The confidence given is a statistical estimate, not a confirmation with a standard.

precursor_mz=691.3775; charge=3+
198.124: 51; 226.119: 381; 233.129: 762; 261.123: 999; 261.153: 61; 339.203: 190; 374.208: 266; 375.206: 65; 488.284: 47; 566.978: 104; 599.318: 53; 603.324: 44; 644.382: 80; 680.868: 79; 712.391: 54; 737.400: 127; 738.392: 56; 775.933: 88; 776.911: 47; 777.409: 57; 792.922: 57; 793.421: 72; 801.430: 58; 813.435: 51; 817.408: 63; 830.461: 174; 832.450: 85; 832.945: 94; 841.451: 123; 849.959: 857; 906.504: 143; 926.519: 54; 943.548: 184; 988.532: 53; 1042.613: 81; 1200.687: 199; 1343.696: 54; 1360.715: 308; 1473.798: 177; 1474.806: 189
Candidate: PYLPQIC[+57.0215]GTVLWRLNNK (confidence 99%)
Mods: carbamidomethylation on C7; Molecular formula: C95H150N26O24S; Calculated mass: 2071.1037 Da; Protein match: Splicing factor 3B subunit 1 (SF3B1, O75533); Protein positions: 927-943
Matched peaks:
261.153 → y2
488.284 → y4
644.382 → y5
830.461 → y6
943.548 → y7
1042.613 → y8
1200.687 → y10
1360.715 → y11
680.868 → y11 2+
1473.798 → y12
737.400 → y12 2+
801.430 → y13 2+
849.959 → y14 2+
566.978 → y14 3+
906.504 → y15 2+
261.123 → b2
374.208 → b3
599.318 → b5
712.391 → b6
792.922 → b13 2+
813.435 → y6-NH3
926.519 → y7-NH3
1343.696 → y11-NH3
841.451 → y14-NH3 2+
233.129 → a2
198.124 → int. PQ-CO
226.119 → int. PQ
339.203 → int. LPQ
793.421 → b13 2+ M+1
1474.806 → y12 M+1

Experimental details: The sample is from Homo sapiens. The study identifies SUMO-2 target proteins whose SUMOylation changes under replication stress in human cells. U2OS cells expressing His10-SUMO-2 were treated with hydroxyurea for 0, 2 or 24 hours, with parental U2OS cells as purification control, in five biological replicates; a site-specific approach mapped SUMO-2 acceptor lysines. Experimental condition: strain: U2OS; treatment: hydroxyurea; time: 2 h; extract: His10-SUMO-2 conjugate purification (denaturing). The protease used was trypsin. For these spectra the fragmentation method was HCD.